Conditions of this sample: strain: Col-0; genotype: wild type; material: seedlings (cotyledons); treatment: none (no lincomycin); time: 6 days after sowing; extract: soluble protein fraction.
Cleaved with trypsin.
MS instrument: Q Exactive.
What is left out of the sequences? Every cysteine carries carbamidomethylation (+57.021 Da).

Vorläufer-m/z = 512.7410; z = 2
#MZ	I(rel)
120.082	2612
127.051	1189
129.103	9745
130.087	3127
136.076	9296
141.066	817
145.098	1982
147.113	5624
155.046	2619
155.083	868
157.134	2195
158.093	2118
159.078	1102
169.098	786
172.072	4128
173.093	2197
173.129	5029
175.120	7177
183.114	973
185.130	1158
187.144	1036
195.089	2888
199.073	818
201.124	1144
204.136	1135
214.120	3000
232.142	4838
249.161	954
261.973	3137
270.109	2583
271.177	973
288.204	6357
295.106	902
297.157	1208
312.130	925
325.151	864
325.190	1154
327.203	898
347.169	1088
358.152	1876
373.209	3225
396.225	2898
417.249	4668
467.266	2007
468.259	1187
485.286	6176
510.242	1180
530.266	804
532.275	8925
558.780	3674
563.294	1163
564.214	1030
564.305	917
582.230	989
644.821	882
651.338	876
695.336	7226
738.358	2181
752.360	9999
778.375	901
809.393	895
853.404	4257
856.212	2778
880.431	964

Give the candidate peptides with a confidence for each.
GNTGYDEIR
Estimated probability: 0.99

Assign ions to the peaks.
175.120 (y(1)), 288.204 (y(2)), 417.249 (y(3)), 532.275 (y(4)), 695.336 (y(5)), 752.360 (y(6)), 853.404 (y(7)), 172.072 (b(2)), 158.093 (y(1)-NH3), 271.177 (y(2)-NH3), 155.046 (b(2)-NH3), 312.130 (b(4)-H2O), 136.076 (immonium Y)